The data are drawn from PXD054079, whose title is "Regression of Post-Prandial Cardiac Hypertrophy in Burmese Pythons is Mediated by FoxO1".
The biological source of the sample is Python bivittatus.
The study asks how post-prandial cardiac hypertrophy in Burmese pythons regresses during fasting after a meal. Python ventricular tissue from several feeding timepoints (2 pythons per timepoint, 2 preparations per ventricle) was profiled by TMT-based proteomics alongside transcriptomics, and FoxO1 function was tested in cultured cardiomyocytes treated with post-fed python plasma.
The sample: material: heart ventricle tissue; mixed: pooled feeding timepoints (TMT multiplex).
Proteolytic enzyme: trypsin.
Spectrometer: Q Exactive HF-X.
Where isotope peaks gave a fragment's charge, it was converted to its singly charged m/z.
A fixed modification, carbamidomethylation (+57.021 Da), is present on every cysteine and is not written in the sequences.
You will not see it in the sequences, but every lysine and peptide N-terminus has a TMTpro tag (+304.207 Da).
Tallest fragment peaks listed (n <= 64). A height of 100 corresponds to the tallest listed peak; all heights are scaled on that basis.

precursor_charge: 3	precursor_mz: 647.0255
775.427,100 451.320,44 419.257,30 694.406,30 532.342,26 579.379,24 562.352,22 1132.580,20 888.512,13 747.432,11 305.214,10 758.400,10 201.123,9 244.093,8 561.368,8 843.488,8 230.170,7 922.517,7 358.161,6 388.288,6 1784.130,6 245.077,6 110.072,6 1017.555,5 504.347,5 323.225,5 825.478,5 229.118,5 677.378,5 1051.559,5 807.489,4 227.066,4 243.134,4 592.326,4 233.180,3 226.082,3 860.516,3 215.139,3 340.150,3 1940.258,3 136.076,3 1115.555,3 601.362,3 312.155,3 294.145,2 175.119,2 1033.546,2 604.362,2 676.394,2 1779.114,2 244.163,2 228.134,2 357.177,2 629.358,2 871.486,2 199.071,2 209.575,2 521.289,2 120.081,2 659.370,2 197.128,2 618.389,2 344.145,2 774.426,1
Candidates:
1. NINEIEDLN[+0.9840]QK (confidence 99%)
Chemical formula: C71[13C]14H141N17[15N]4O29; Mass error: -0.4 ppm; Cleavages seen: 9 of 10; Source protein: Troponin I, cardiac muscle (TNNI3, A0A9F2WJI2); Species: Python bivittatus
Ions assigned: y1 at 451.320; y2 at 579.379; y3 at 694.406; y4 at 807.489; y5 at 922.517; y6 at 1051.559; b1 at 419.257; b2 at 532.342; b4 at 775.427; b5 at 888.512; b6 at 1017.555; b7 at 1132.580; y2-H2O at 561.368; y2-NH3 at 562.352; y3-H2O at 676.394; y3-NH3 at 677.378; y6-H2O at 1033.546; b3-NH3 at 629.358; b4-NH3 at 758.400; b5-NH3 at 871.486; b7-NH3 at 1115.555; a2 at 504.347; a3 at 618.389; a4 at 747.432; a5 at 860.516; int(DL-CO) at 201.123; int(EI-CO) at 215.139; int(NE-H2O) at 226.082; int(ED-H2O) at 227.066; int(IN) at 228.134; int(DL) at 229.118; int(EI) at 243.134; int(NE) at 244.093; int(ED) at 245.077; int(IED-H2O) at 340.150; int(DLN[+0.9840]) at 344.145; int(INE) at 357.177; int(IED) at 358.161; intact tag at 305.214